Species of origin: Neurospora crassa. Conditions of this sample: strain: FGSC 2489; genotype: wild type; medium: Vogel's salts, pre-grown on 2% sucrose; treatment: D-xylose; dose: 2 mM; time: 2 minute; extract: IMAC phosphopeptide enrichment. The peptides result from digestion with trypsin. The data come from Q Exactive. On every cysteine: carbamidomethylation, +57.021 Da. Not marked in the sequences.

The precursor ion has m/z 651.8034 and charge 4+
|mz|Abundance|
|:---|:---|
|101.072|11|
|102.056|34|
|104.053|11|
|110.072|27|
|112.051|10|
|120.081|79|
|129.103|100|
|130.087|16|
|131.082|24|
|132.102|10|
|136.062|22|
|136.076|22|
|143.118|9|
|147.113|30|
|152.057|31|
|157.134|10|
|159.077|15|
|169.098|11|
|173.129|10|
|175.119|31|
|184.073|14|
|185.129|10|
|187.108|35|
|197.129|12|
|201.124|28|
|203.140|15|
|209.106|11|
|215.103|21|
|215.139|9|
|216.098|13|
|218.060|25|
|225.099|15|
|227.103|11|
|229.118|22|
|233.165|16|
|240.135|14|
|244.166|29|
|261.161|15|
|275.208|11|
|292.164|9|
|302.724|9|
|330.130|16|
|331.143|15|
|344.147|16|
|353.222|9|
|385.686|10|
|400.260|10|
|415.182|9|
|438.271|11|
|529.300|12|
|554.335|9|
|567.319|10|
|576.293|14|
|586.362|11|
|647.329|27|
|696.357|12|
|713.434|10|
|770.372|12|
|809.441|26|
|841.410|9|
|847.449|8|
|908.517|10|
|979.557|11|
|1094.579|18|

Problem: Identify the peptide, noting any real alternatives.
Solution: SAKIEGS[Phospho]DAEDVDLDAVLEEYKK (prob. 0.99)

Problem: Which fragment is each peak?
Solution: 102.056 = imm. E | 129.103 = y1-18 | 130.087 = y1-17 | 131.082 = a2 | 136.076 = imm. Y | 147.113 = y1 | 159.077 = b2 | 275.208 = y2 | 330.130 = internal DVD | 344.147 = internal EDV | 385.686 = b8-98^2 | 400.260 = b4 | 415.182 = internal AEDV | 438.271 = y3 | 529.300 = b5 | 567.319 = y4 | 696.357 = y5 | 770.372 = b8-98 | 809.441 = y6 | 841.410 = b9-98 | 908.517 = y7 | 979.557 = y8 | 1094.579 = y9

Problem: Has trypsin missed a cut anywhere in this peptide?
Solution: 2 in total, after K3 and K22.